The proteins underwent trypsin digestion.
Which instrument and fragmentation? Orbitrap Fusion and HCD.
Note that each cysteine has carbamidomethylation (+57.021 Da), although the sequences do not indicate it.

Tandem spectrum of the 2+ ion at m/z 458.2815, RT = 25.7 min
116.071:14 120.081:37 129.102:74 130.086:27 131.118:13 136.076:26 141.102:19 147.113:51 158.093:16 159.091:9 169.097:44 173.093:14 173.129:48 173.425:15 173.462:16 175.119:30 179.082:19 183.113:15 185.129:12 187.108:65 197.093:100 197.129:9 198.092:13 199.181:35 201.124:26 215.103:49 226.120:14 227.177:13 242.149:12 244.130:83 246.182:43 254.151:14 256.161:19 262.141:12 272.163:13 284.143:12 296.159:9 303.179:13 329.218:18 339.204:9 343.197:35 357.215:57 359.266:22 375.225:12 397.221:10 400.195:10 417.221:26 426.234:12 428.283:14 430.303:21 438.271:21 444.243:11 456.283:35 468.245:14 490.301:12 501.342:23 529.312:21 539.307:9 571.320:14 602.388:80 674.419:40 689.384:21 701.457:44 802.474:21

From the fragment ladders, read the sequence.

The precursor is at m/z 458.2815, its charge is 2+, and its neutral mass is 914.548 Da.

y ladder, read from the C-terminal end, beginning with water plus a proton (19.018):
y1 147.113: +128.095 = K
y2 246.182: +99.069 = V
y3 359.266: +113.084 = L/I
y4 430.303: +71.037 = A
y5 501.342: +71.039 = A
y6 602.388: +101.046 = T
y7 701.457: +99.069 = V
From the last y ion to the whole peptide (MH+): 214.10 = perhaps D + V (order unknown)

Reading, N- to C-terminus: (214.10 Da)VTAALVK (unresolved stretches are given as masses). I and L are not distinguished.

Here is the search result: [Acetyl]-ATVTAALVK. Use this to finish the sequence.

[Acetyl]-AT accounts for the 214.10 gap (calc. 214.095).
The peptide's calculated mass is 914.544 Da.

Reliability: 99%
Peak labels: 129.10 y1-H2O, 130.09 y1-NH3, 147.11 y1, 187.11 a2, 197.09 b2-H2O, 215.10 b2, 226.12 int TAA-H2O, 244.13 int TAA, 246.18 y2, 254.15 int VTA-H2O, 272.16 int VTA, 296.16 b3-H2O, 343.20 int VTAA, 357.22 int TAAL, 359.27 y3, 430.30 y4, 468.25 b5-H2O, 501.34 y5, 602.39 y6, 701.46 y7